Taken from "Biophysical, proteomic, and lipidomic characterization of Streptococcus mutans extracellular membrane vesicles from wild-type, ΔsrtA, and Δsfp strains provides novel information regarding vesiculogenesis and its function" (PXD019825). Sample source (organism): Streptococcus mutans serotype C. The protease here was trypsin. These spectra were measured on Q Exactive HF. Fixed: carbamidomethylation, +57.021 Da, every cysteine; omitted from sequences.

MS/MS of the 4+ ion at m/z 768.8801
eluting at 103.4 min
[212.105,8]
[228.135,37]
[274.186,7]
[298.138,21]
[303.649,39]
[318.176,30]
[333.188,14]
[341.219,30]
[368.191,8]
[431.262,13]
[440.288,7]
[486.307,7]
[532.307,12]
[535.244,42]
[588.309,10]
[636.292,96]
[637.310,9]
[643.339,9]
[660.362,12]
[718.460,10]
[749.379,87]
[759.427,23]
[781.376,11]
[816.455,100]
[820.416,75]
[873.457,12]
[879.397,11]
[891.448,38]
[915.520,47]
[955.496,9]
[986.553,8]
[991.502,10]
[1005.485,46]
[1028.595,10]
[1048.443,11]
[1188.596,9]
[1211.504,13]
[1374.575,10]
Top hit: FANDKNGDWYYLNSDGIALVGVQTINGK (highly likely, 90%)
Modified residues: none
Calculated mass: 3071.4989 Da
Matched intensity: 34%
Taxon: Streptococcus mutans
Precursor neutral mass: 3071.491 Da
Order not fixed by the main ion series: F1-W9, L12-A18, N26-K28
Fragment ions: 318.176 (y3) | 431.262 (y4) | 532.307 (y5) | 660.362 (y6) | 759.427 (y7) | 816.455 (y8) | 915.520 (y9) | 1028.595 (y10) | 1048.443 (b9) | 1211.504 (b10) | 1374.575 (b11) | 643.339 (y6-NH3) | 341.219 (int(ALVG))
Looks chimeric with: MKLISWNIDSLNAALTSDSAR/3 at m/z 769.39, with 333.188 (y3) | 486.307 (b4) | 535.244 (y5) | 636.292 (y6) | 749.379 (y7) | 820.416 (y8) | 873.457 (b7) | 891.448 (y9) | 1005.485 (y10) | 1188.596 (b10)